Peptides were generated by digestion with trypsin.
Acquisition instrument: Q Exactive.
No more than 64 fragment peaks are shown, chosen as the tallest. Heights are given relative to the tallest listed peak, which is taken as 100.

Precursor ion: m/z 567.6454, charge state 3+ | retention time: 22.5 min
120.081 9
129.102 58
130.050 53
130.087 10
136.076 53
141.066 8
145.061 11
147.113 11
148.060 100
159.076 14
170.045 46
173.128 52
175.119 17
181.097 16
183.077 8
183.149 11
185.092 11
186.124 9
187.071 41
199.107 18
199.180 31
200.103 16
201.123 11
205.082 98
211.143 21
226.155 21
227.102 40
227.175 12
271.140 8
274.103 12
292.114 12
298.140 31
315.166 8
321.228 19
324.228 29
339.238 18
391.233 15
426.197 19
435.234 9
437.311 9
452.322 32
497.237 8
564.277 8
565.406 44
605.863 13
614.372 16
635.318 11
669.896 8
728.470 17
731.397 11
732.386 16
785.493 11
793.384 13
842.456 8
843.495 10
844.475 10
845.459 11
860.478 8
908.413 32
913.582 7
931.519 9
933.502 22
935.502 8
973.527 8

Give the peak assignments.
mz,ion
148.060,y1 +E
205.082,y2 +G
292.114,y3 +S
226.155,b2 +KP
339.238,b3 +L
452.322,b4 +L
565.406,b5 +I
728.470,b6 +Y
785.493,b7 +G
913.582,b8 +K
605.863,b11^2+ +PEA
669.896,b12^2+ +Q
130.050,y1-H2O
187.071,y2-H2O
274.103,y3-H2O
321.228,b3-H2O
141.066,int(AS-H2O)
145.061,int(SG)
159.076,int(AS)
183.149,int(PL-CO)
186.124,int(GK)
199.107,int(PE-CO)
199.180,int(LL-CO)
200.103,int(AQ)
211.143,int(PL)
227.102,int(PE)
227.175,int(LL)
271.140,int(AQA)
298.140,int(PEA)
324.228,int(PLL)
426.197,int(PEAQ)
437.311,int(PLLI)
497.237,int(PEAQA)
136.076,Imm-Y

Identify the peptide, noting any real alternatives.
KPLLIYGKPEAQASGE
ID confidence: confident

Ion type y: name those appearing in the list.
y1, y2 and y3.

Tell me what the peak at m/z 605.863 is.
Assignment for m/z 605.863: b11^2+, i.e. the first 11 residues (KPLLIYGKPEA), charge 2+.

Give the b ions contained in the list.
b2, b3, b4, b5, b6, b7, b8, b11 and b12.